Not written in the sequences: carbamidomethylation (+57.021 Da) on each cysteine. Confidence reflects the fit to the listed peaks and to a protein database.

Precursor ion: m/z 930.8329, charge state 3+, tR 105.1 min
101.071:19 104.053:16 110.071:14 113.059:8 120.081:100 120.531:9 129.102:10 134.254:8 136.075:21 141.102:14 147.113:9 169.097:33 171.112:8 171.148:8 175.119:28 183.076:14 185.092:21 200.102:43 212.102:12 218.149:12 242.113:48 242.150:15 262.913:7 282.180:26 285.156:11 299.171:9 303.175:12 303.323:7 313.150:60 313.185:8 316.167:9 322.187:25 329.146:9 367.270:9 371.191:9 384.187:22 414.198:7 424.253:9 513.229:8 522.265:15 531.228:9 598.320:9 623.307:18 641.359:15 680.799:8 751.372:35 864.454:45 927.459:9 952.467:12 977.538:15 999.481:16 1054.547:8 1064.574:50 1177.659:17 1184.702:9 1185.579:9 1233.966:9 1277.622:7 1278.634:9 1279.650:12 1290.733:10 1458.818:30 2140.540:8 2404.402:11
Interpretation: AQIQTVIDANMFPALISILQTAEFR, 99%
Calculated mass: 2789.4786 Da
Explained intensity: 56%
Cleavages seen: 16 of 24
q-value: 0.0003
Neutral mass: 2789.477 Da
Stretches of unproven order: A1-Q2, Q4-V6, I7-N10, P13-A14, A22-E23
Peak labels:
  101.071 Imm-Q
  104.053 Imm-M
  120.081 Imm-F
  141.102 internal PA-CO
  169.097 internal PA
  175.119 y1
  183.076 b2-NH3
  200.102 b2
  242.150 internal QI
  282.180 internal PAL
  313.185 b3
  316.167 internal FPA
  322.187 y2
  414.198 internal IDAN
  522.265 y4
  623.307 y5
  641.359 b6
  751.372 y6
  864.454 y7
  977.538 y8
  1054.547 b10
  1064.574 y9
  1177.659 y10
  1185.579 b11
  1290.733 y11
  1458.818 y13

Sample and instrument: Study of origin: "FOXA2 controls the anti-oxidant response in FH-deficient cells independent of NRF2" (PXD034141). Species of origin: Mus musculus. Recorded for this sample: strain: Fh1-/- clone 1 cell line; material: cells; genotype: Fh1 knockout; time: 48 hours culture; extract: RIME immunoprecipitation, on-bead tryptic digest. Digestion of the proteins employed trypsin. Spectra were acquired by HCD fragmentation; the instrument was Q Exactive HF.